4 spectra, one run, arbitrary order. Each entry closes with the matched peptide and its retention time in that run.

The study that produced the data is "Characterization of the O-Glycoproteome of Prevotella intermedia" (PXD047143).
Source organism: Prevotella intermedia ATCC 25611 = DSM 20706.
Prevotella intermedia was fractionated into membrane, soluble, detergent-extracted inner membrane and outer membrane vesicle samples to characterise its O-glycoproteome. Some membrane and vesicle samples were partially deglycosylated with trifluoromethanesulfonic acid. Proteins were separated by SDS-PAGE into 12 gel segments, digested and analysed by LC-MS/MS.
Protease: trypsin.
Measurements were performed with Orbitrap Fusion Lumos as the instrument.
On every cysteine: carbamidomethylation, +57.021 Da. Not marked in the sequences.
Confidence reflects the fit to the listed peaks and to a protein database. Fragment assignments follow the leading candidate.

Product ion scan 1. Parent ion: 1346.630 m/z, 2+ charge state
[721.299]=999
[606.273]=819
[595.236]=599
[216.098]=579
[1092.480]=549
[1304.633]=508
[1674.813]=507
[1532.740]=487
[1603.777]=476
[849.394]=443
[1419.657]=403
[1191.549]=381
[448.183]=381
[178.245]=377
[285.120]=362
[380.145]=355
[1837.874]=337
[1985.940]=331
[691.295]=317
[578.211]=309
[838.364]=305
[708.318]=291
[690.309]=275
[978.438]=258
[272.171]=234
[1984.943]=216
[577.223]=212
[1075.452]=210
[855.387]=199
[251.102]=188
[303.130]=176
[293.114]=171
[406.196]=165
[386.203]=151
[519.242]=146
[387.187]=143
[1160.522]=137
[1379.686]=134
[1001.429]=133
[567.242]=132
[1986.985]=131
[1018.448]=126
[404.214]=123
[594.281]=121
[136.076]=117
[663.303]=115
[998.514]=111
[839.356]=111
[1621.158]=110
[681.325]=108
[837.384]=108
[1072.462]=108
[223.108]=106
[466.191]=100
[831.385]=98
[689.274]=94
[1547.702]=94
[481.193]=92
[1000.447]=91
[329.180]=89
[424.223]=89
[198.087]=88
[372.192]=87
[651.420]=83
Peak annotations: 721.299 -> y_6, 606.273 -> y_5, 595.236 -> b_5, 216.098 -> b_2, 1092.480 -> y_9, 1304.633 -> y_11, 1674.813 -> y_15, 1532.740 -> y_13, 1603.777 -> y_14, 849.394 -> y_7, 1419.657 -> y_12, 1191.549 -> y_10, 448.183 -> b_4-H2O, 285.120 -> b_3-H2O, 380.145 -> SYE internal, 1837.874 -> y_16, 1985.940 -> y_17 13C, 691.295 -> b_6-NH3, 578.211 -> b_5-NH3, 838.364 -> b_7-NH3, 708.318 -> b_6, 690.309 -> b_6-H2O, 978.438 -> y_8, 1984.943 -> y_17, 577.223 -> b_5-H2O, 1075.452 -> y_9-NH3, 855.387 -> b_7, 251.102 -> SY internal, 303.130 -> b_3, 293.114 -> YE internal, 406.196 -> YEI internal, 386.203 -> y_3-H2O, 519.242 -> y_4, 387.187 -> y_3-NH3, 1160.522 -> b_10, 1001.429 -> b_8-NH3, 567.242 -> a_5, 1018.448 -> b_8, 404.214 -> y_3, 136.076 -> imm. Y, 837.384 -> b_7-H2O, 1072.462 -> b_9-NH3, 223.108 -> SY-CO internal, 466.191 -> b_4, 831.385 -> y_7-H2O, 481.193 -> TSYE internal, 1000.447 -> b_8-H2O, 424.223 -> IFY internal, 198.087 -> b_2-H2O
Putative IDs:
1) NTSYEIFYAALDIVNEKN(deam)SDQEK, 0.99
Retention time: 53.9 min

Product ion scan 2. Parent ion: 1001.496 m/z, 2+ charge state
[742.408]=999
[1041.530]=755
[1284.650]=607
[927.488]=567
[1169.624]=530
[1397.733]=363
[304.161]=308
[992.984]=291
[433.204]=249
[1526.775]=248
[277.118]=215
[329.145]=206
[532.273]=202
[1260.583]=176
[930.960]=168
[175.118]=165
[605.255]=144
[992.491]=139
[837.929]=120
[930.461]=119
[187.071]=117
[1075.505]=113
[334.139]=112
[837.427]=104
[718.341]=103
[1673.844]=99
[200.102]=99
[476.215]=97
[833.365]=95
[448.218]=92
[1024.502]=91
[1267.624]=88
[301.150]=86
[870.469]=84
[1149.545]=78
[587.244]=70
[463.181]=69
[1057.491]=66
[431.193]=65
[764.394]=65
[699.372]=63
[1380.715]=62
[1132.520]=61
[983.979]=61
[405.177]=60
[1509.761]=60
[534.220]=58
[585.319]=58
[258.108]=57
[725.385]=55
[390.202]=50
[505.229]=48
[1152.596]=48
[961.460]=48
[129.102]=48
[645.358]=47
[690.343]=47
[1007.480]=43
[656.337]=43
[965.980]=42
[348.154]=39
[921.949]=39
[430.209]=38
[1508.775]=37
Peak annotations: 742.408 -> y_6, 1041.530 -> y_9, 1284.650 -> y_11, 927.488 -> y_8, 1169.624 -> y_10, 1397.733 -> y_12, 304.161 -> y_2, 992.984 -> precursor-NH3++, 433.204 -> y_3, 1526.775 -> y_13, 277.118 -> EF internal, 329.145 -> b_4, 532.273 -> y_4, 1260.583 -> b_12, 930.960 -> y_16++ 13C, 175.118 -> y_1, 605.255 -> b_6, 992.491 -> precursor-H2O++, 837.929 -> y_14++ 13C, 930.461 -> y_16++, 187.071 -> GE internal, 1075.505 -> b_10, 334.139 -> GEF internal, 837.427 -> y_14++, 718.341 -> b_7, 1673.844 -> y_14, 200.102 -> b_3, 476.215 -> b_5, 833.365 -> b_8, 448.218 -> a_5, 1024.502 -> y_9-NH3, 1267.624 -> y_11-NH3, 301.150 -> a_4, 870.469 -> y_7, 587.244 -> b_6-H2O, 463.181 -> GEFE internal, 1057.491 -> b_10-H2O, 699.372 -> y_12++, 1380.715 -> y_12-NH3, 1132.520 -> b_11, 405.177 -> AGEF internal, 1509.761 -> y_13-NH3, 585.319 -> y_10++, 258.108 -> AGE internal, 725.385 -> y_6-NH3, 390.202 -> FEL internal, 505.229 -> FELD internal, 1152.596 -> y_10-NH3, 961.460 -> b_9, 645.358 -> y_5, 690.343 -> a_7, 965.980 -> y_17++, 921.949 -> y_16-NH3++, 1508.775 -> y_13-H2O
Putative IDs:
1) AAGEFELDKNGQPIVEER, 0.99
Retention time: 34.5 min

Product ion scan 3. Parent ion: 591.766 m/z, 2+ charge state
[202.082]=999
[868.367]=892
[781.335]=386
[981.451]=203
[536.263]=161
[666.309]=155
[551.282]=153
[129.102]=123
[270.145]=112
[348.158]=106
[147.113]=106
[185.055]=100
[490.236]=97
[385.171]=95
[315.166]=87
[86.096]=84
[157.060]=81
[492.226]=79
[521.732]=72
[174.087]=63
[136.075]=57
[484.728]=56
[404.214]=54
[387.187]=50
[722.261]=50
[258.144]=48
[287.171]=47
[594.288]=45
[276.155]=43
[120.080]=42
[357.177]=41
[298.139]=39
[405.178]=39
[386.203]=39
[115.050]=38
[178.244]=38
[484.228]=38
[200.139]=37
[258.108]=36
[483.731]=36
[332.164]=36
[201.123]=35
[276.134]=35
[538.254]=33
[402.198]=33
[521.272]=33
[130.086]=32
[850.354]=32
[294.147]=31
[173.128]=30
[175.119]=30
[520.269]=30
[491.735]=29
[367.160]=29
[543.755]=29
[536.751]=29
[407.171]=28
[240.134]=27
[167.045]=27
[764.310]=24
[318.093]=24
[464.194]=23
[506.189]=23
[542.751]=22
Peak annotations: 202.082 -> b_2, 868.367 -> y_7, 781.335 -> y_6, 981.451 -> y_8, 666.309 -> y_5, 551.282 -> y_4, 129.102 -> y_1-H2O, 147.113 -> y_1, 185.055 -> b_2-NH3, 385.171 -> b_4-NH3, 315.166 -> b_3, 86.096 -> imm. L/I, 174.087 -> a_2, 404.214 -> y_3, 387.187 -> y_3-NH3, 258.144 -> y_2-H2O, 287.171 -> a_3, 276.155 -> y_2, 120.080 -> imm. F, 298.139 -> b_3-NH3, 405.178 -> FQE internal, 386.203 -> y_3-H2O, 258.108 -> QE internal, 201.123 -> IS internal, 276.134 -> FQ internal, 402.198 -> b_4, 130.086 -> y_1-NH3, 850.354 -> y_7-H2O, 173.128 -> IS-CO internal, 764.310 -> y_6-NH3, 318.093 -> SN(deam)D internal, 506.189 -> N(deam)DFQ internal
Putative IDs:
1) SNISN(deam)DFQEK, 0.99
Retention time: 24.9 min

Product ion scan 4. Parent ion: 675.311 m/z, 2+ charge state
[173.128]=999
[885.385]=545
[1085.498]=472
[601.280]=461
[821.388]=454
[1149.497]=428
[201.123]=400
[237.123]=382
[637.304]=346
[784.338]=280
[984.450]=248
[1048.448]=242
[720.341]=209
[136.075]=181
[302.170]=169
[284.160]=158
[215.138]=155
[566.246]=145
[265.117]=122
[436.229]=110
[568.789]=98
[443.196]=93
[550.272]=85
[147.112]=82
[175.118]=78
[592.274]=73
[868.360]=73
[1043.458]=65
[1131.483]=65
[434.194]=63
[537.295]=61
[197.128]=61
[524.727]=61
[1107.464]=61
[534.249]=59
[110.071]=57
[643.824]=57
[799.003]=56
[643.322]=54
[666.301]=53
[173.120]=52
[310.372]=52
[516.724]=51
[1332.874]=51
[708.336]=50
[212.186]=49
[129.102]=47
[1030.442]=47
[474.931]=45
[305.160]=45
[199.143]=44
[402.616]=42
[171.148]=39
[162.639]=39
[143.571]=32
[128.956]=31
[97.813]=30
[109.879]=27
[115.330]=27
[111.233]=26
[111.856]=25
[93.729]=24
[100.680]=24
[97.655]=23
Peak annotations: 173.128 -> a_2, 885.385 -> y_7, 1085.498 -> y_9-CH4SO, 821.388 -> y_7-CH4SO, 1149.497 -> y_9, 201.123 -> b_2, 237.123 -> TY-CO internal, 637.304 -> y_5, 784.338 -> y_6, 984.450 -> y_8-CH4SO, 1048.448 -> y_8, 720.341 -> y_6-CH4SO, 136.075 -> imm. Y, 302.170 -> b_3, 284.160 -> b_3-H2O, 215.138 -> IT internal, 566.246 -> y_9-H2O++, 265.117 -> TY internal, 436.229 -> y_3, 443.196 -> y_7++, 550.272 -> y_4, 175.118 -> y_1, 868.360 -> y_7-NH3, 1131.483 -> y_9-H2O, 434.194 -> y_7-H2O++, 197.128 -> IT-H2O internal, 524.727 -> y_8++, 666.301 -> precursor-H2O++, 1030.442 -> y_8-H2O
Putative IDs:
1) SITYTM(ox)SNFNR, 0.99
Retention time: 28.9 min